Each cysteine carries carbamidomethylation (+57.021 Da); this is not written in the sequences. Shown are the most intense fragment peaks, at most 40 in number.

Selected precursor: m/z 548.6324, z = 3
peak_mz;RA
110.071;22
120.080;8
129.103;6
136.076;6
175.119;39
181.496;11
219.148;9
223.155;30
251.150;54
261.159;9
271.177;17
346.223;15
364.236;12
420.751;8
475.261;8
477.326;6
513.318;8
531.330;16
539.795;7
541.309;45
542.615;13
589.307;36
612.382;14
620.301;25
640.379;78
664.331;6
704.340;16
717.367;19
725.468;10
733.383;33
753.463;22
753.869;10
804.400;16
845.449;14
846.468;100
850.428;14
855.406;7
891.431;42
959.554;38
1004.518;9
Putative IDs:
1. REALAVLSSQNAQTR (0.99)
Mods: none
Molecular formula: C67H118N24O24
Calculated monoisotopic mass: 1642.8751 Da
Share of listed intensity explained: 41%
Bond coverage: 8 of 14
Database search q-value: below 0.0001
Protein: Guanylate-binding protein, N-terminal domain-containing protein (TGME49_304990, A0A125YQM6)
Position in protein: 1049-1063
Organism: Toxoplasma gondii
Order not fixed by the main ion series: R1-A5, A12-T14
Annotation: y1+ = 175.119 | y4+ = 475.261 | y5+ = 589.307 | y6+ = 717.367 | y7+ = 804.400 | y8+ = 891.431 | y9+ = 1004.518 | b5+ = 541.309 | b6+ = 640.379 | b7+ = 753.463 | b8++ = 420.751 | a5+ = 513.318 | a6+ = 612.382 | a7+ = 725.468

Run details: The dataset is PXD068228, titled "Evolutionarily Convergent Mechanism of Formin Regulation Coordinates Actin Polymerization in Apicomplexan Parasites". Species: Toxoplasma gondii ME49. Recorded for this sample: strain: ME49; extract: in-gel tryptic digest. Proteolysis: trypsin. Run on Orbitrap Eclipse.